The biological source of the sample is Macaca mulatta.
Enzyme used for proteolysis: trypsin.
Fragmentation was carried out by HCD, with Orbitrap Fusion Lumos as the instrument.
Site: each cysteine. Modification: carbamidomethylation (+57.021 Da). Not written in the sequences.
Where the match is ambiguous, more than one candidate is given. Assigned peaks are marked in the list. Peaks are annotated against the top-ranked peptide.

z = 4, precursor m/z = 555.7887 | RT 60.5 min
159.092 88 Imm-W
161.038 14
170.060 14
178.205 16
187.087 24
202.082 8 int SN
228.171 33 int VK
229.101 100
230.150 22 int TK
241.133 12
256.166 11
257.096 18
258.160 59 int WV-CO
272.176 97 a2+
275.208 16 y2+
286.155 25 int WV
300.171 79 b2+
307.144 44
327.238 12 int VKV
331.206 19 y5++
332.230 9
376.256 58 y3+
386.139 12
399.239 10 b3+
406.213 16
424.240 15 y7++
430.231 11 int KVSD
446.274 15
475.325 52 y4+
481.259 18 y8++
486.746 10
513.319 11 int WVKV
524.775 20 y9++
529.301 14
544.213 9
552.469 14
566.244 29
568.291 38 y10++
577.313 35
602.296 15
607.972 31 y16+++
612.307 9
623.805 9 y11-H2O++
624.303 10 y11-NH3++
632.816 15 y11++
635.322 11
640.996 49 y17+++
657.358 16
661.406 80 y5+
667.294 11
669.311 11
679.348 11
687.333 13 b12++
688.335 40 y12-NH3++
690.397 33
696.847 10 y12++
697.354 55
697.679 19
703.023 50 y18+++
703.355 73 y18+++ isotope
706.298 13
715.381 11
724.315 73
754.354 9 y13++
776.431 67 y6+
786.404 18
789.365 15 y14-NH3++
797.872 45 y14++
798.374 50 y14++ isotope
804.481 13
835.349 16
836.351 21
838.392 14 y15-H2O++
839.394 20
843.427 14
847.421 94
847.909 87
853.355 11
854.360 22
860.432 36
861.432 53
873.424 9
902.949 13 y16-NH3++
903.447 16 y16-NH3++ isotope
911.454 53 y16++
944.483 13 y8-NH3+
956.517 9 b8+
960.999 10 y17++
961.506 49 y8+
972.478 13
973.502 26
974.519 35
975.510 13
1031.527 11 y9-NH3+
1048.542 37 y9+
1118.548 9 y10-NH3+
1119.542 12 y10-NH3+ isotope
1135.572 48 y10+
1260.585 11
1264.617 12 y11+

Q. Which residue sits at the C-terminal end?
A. Lysine (K).

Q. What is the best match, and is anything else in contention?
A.
- IWVKVSDQESSNADWVTKK: 99%